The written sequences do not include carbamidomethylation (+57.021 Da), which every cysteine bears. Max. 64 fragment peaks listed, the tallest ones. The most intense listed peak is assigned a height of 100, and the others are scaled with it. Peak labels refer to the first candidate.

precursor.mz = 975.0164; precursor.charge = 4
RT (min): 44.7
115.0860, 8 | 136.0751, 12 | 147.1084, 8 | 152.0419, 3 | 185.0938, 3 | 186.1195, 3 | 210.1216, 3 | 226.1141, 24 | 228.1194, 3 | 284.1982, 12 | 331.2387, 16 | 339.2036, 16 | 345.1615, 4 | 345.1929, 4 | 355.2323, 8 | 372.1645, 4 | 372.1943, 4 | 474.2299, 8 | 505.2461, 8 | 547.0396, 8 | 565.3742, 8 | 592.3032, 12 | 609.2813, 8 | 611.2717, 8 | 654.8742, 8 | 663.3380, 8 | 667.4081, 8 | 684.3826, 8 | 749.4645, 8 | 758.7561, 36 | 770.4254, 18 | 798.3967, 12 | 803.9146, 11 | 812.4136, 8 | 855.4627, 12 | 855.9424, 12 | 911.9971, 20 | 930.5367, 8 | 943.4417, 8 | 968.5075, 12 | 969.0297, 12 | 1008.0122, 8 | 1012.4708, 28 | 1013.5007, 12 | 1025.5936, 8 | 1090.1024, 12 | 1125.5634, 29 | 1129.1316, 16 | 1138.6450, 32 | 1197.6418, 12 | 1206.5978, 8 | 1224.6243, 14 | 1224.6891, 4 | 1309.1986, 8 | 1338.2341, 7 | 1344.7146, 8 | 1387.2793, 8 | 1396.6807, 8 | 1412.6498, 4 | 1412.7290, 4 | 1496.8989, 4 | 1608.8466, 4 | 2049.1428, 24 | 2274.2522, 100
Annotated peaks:
331.2387  y3
770.4254  y7
1025.5936  y9
1197.6418  y11
1344.7146  y12
1608.8466  y14
855.4627  y15^2+
911.9971  y16^2+
2049.1428  y18
2274.2522  y20
758.7561  y20^3+
592.3032  b5
663.3380  b6
1012.4708  b9
1125.5634  b10
1224.6243  b11
1396.6807  b13
812.4136  b15^2+
1129.1316  y20-NH3^2+
345.1929  b3-H2O
474.2299  b4-NH3
1206.5978  b11-H2O
284.1982  int(ALV)
339.2036  int(LPQ)
355.2323  int(QLI)
565.3742  int(PQLIL)
136.0751  imm Y
Call: SKFQTAYDALVGDNLPQLILTTYFGDVRPNLDAIK
Probability correct: 90%
PTMs: none
Molecular formula: C178H278N44O54
Monoisotopic mass: 3896.0360 Da
Intensity explained: 60%
Cleavages seen: 16 of 34
Order taken from the database: S1-T5, Y7-A9, G12-D13, N14-L15, P16-Q17, T22-Y23, G25-D26, V27-R28, P29-D32, A33-K35

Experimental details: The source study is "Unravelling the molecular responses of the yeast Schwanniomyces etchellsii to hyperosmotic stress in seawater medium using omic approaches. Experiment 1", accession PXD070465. Conditions of this sample: organism: Schwanniomyces etchellsii; strain: CECT 11406; material: yeast cells. Digested with trypsin. Instrument = TripleTOF 6600+.